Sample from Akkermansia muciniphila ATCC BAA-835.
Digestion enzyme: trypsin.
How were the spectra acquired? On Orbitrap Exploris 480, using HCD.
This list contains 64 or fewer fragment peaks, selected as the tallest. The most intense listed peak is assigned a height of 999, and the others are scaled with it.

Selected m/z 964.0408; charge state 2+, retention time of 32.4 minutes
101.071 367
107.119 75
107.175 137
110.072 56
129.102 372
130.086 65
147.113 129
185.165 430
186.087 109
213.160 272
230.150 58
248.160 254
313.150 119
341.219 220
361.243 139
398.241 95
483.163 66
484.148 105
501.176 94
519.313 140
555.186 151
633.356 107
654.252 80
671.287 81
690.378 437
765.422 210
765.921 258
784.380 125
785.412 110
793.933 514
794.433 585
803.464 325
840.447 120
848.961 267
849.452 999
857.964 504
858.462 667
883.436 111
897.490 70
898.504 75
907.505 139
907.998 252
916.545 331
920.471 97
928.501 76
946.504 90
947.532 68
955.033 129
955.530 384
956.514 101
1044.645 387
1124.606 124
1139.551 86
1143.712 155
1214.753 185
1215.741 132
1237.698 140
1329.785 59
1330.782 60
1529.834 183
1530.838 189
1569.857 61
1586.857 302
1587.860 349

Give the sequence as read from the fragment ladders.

The precursor is at m/z 964.0408, its charge is 2+, and its neutral mass is 1926.067 Da.

The y ladder begins at 19.018 (water plus a proton) and is read from the C-terminus:
y1 147.113: +128.095 = K
y2 248.160: +101.047 = T
y3 361.243: +113.083 = L/I
y5 519.313: +158.070 = perhaps A + S, or G + T (order unknown)
y6 633.356: +114.043 = N
y7 690.378: +57.022 = G
y8 803.464: +113.086 = L/I
y9 916.545: +113.081 = L/I
y10 1044.645: +128.100 = K
y11 1143.712: +99.067 = V
y12 1214.753: +71.041 = A
y13 1329.785: +115.032 = D
y15 1529.834: +200.049 = perhaps C + P (order unknown)
y16 1586.857: +57.023 = G
From the end of the y ladder to the whole peptide (MH+): 340.22 = an unresolved gap

b series, N-terminal end first, starting from the mass of a proton (1.007):
b2 213.160: +212.153 = perhaps L/I + V (order unknown)
b3 341.219: +128.059 = Q
b4 398.241: +57.022 = G
b? 883.436: +485.195 = an unresolved gap
b? 1124.606: +241.170 = perhaps K + L/I (order unknown)
b? 1237.698: +113.092 = L/I

These singly charged ions give only part of the sequence: <gap 212.153>QG<gap 200.049>DAVKLLGN<gap 158.070>LTK. I and L are not distinguished.

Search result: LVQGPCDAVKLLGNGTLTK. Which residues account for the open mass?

- LV: calculated 212.152, observed 212.153
- PC: calculated 200.062, observed 200.049
- GT: calculated 158.069, observed 158.070
Peptide mass: 1926.061 Da (calculated).

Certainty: 0.99
Fragment annotation:
m/z 101.071: imm Q
m/z 129.102: y1-H2O+
m/z 130.086: y1-NH3+
m/z 147.113: y1+
m/z 185.165: a2+
m/z 186.087: internal QG
m/z 213.160: b2+
m/z 230.150: y2-H2O+
m/z 248.160: y2+
m/z 341.219: b3+
m/z 361.243: y3+
m/z 398.241: b4+
m/z 519.313: y5+
m/z 633.356: y6+
m/z 690.378: y7+
m/z 765.422: y15++
m/z 765.921: y15++ 13C
m/z 785.412: y16-NH3++
m/z 793.933: y16++
m/z 794.433: y16++ 13C
m/z 803.464: y8+
m/z 848.961: y17-H2O++
m/z 849.452: y17-NH3++
m/z 857.964: y17++
m/z 858.462: y17++ 13C
m/z 883.436: b9+
m/z 907.505: y18++
m/z 916.545: y9+
m/z 955.033: prec-H2O++
m/z 955.530: prec-NH3++
m/z 1044.645: y10+
m/z 1124.606: b11+
m/z 1143.712: y11+
m/z 1214.753: y12+
m/z 1237.698: b12+
m/z 1329.785: y13+
m/z 1330.782: y13+ 13C
m/z 1529.834: y15+
m/z 1530.838: y15+ 13C
m/z 1586.857: y16+
m/z 1587.860: y16+ 13C